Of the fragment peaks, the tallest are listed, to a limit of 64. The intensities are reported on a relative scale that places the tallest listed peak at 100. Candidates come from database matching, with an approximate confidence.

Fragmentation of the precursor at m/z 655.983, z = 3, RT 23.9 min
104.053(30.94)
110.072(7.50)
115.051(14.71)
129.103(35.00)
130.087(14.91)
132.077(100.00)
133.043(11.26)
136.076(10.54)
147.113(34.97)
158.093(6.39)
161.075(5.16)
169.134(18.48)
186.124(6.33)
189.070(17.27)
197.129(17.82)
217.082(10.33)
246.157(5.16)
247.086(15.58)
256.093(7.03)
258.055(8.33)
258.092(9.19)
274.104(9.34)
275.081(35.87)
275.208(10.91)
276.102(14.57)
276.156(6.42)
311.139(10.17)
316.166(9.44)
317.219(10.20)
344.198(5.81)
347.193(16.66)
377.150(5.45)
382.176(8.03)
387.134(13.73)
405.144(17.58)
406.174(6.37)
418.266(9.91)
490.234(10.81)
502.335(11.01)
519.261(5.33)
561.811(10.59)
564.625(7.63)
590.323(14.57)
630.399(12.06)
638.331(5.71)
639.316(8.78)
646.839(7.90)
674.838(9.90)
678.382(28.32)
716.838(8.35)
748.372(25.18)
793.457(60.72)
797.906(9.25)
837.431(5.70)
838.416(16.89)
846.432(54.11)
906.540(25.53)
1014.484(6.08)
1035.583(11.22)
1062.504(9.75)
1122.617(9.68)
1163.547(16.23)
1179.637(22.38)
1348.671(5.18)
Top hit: NC[Carbamidomethyl]PVFK[Carbamidomethyl]TSHC[Carbamidomethyl]PYTGLK
Match probability: 0.90
Calculated mass: 1964.9237 Da
Intensity explained: 39%
Backbone bonds with an ion: 11 of 15
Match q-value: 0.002
Measured neutral mass: 1964.927 Da
Fragment assignments:
104.053(30.94) unassigned
110.072(7.50) Imm-H
115.051(14.71) unassigned
129.103(35.00) y1-H2O
130.087(14.91) y1-NH3
132.077(100.00) unassigned
133.043(11.26) Imm-C(cam)
136.076(10.54) Imm-Y
147.113(34.97) y1
158.093(6.39) unassigned
161.075(5.16) unassigned
169.134(18.48) unassigned
186.124(6.33) unassigned
189.070(17.27) unassigned
197.129(17.82) unassigned
217.082(10.33) unassigned
246.157(5.16) unassigned
247.086(15.58) a2
256.093(7.03) unassigned
258.055(8.33) b2-NH3
258.092(9.19) unassigned
274.104(9.34) unassigned
275.081(35.87) b2
275.208(10.91) unassigned
276.102(14.57) unassigned
276.156(6.42) unassigned
311.139(10.17) unassigned
316.166(9.44) unassigned
317.219(10.20) y3
344.198(5.81) PVF internal
347.193(16.66) unassigned
377.150(5.45) unassigned
382.176(8.03) unassigned
387.134(13.73) unassigned
405.144(17.58) unassigned
406.174(6.37) unassigned
418.266(9.91) y4
490.234(10.81) unassigned
502.335(11.01) unassigned
519.261(5.33) unassigned
561.811(10.59) unassigned
564.625(7.63) y14+++
590.323(14.57) unassigned
630.399(12.06) unassigned
638.331(5.71) unassigned
639.316(8.78) unassigned
646.839(7.90) unassigned
674.838(9.90) y11++
678.382(28.32) y6
716.838(8.35) unassigned
748.372(25.18) y12++
793.457(60.72) unassigned
797.906(9.25) y13++
837.431(5.70) y14-H2O++
838.416(16.89) y7
846.432(54.11) y14++
906.540(25.53) unassigned
1014.484(6.08) unassigned
1035.583(11.22) unassigned
1062.504(9.75) y9
1122.617(9.68) unassigned
1163.547(16.23) y10
1179.637(22.38) unassigned
1348.671(5.18) y11

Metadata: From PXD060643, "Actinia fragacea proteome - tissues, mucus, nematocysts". The origin of the sample is Actinia fragacea. The peptides result from digestion with trypsin. Acquisition details: instrument Q Exactive HF, fragmentation HCD.